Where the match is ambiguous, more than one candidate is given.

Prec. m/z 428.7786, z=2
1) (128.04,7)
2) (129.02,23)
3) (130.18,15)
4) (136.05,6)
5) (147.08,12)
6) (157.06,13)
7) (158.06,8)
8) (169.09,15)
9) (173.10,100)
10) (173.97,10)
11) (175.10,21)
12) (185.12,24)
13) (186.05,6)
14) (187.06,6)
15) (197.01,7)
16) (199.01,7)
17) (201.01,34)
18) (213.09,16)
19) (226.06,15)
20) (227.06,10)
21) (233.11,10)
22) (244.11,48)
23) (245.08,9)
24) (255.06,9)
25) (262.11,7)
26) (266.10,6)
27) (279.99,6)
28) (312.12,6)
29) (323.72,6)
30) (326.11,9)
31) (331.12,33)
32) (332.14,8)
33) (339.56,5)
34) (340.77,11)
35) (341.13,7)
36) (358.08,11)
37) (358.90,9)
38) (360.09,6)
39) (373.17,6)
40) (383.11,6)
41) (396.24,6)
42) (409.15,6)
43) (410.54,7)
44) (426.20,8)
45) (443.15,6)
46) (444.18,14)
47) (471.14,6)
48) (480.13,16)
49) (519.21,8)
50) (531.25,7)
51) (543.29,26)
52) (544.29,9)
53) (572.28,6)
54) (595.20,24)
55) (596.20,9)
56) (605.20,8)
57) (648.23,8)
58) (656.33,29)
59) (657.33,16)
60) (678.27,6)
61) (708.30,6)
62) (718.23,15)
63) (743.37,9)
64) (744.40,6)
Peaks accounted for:
129.02 y1-H2O
147.08 y1
173.10 a2
201.01 b2
226.06 y2-H2O
244.11 y2
331.12 y3
426.20 y4-H2O
444.18 y4
543.29 y5
544.29 y5 13C
656.33 y6
657.33 y6 13C
Top hit: TVIVLSPK
ID confidence: 0.99
Competing matches: none
PTMs: none
Monoisotopic mass: 855.5430 Da
Error: -0.4 ppm
Explained intensity: 44%
Bonds covered: 6 of 7
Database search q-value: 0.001
Taxon: Trichodesmium erythraeum
Precursor neutral mass: 855.543 Da

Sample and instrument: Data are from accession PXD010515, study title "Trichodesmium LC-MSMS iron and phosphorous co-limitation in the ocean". Sample species: Trichodesmium erythraeum IMS101. Sample details: strain: IMS101. Proteolysis was carried out with trypsin. Recorded on Orbitrap Fusion. Fragment tolerance: 0.5 m/z.